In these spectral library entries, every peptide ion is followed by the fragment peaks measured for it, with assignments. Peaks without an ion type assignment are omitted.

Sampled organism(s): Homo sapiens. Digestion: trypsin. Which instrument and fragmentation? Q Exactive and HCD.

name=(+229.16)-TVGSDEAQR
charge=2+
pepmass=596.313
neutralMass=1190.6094
158.092,121 (y1-NH3)
175.119,827 (y1)
230.170,814 (cleaved tag)
303.223,288 (a1)
331.218,458 (b1)
374.214,334 (y3)
402.292,94 (a2)
430.286,264 (b2)
485.247,85 (y4-H2O)
503.258,761 (y4)
689.369,999 (b5)
762.334,283 (y7)
818.412,638 (b6)
861.407,159 (y8)
889.447,263 (b7)
P(correct): 99%

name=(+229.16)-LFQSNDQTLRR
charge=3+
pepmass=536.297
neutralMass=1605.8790
120.081,573 (Imm-F)
175.118,999 (y1)
230.170,990 (cleaved tag)
276.133,171 (internal FQ)
314.193,170 (y2-NH3)
315.258,310 (a1)
328.202,153 (y5-H2O++)
328.694,221 (y5-NH3++)
337.208,870 (y5++)
343.253,814 (b1)
427.277,221 (y3-NH3)
462.327,170 (a2)
490.322,910 (b2)
499.297,121 (internal QTLR)
528.323,336 (y4-NH3)
530.625,133 (prec-NH3+++)
618.379,468 (b3)
632.821,205 (y10++)
656.380,175 (y5-NH3)
705.414,175 (b4)
771.408,123 (y6-NH3)
934.479,383 (b6)
972.486,217 (y8-NH3)
P(correct): 90%

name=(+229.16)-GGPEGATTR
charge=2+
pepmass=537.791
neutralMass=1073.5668
158.092,213 (y1-NH3)
175.119,999 (y1)
230.170,629 (cleaved tag)
259.140,393 (y2-NH3)
287.191,273 (b1)
344.213,386 (b2)
360.187,197 (y3-NH3)
505.272,734 (y5)
528.784,224 (prec-H2O++)
570.309,599 (b4)
627.330,953 (b5)
670.370,414 (a6)
698.367,709 (b6)
781.401,308 (b7-H2O)
799.412,303 (b7)
P(correct): 99%

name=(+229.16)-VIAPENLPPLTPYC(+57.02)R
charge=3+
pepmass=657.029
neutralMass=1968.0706
136.076,264 (Imm-Y)
230.170,999 (cleaved tag)
329.239,266 (b1)
442.323,327 (b2)
513.360,773 (b3)
595.266,237 (y4)
739.456,251 (b5)
853.501,404 (b6)
906.451,387 (y7)
1003.504,322 (y8)
P(correct): 99%

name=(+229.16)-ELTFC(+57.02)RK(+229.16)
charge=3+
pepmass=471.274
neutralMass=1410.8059
120.081,383 (Imm-F)
133.042,108 (Imm-C(cam))
230.169,999 (cleaved tag)
331.217,117 (a1)
359.212,349 (b1)
376.274,453 (y1)
420.239,37 (y4++)
444.299,81 (a2)
515.349,141 (y2-NH3)
518.772,46 (b6++)
527.305,122 (y6++)
545.348,46 (a3)
555.332,198 (b3-H2O)
573.343,357 (b3)
675.379,214 (y3-NH3)
692.409,98 (y3)
720.409,116 (b4)
822.446,94 (y4-NH3)
P(correct): 98%

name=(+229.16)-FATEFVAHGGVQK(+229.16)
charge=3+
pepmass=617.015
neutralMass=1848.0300
120.081,338 (Imm-F)
181.108,66 (internal AH-CO)
195.088,171 (internal HG)
209.104,123 (internal AH)
230.170,791 (cleaved tag)
376.276,662 (y1)
377.239,125 (b1)
427.756,307 (y6++)
448.275,149 (b2)
487.307,115 (y2-NH3)
504.335,346 (y2)
549.323,163 (b3)
603.404,85 (y3)
650.374,136 (a4)
660.424,279 (y4)
678.366,999 (b4)
717.446,990 (y5)
797.439,252 (a5)
825.435,937 (b5)
854.508,160 (y6)
896.506,85 (a6)
924.503,477 (b6)
995.539,480 (b7)
P(correct): 99%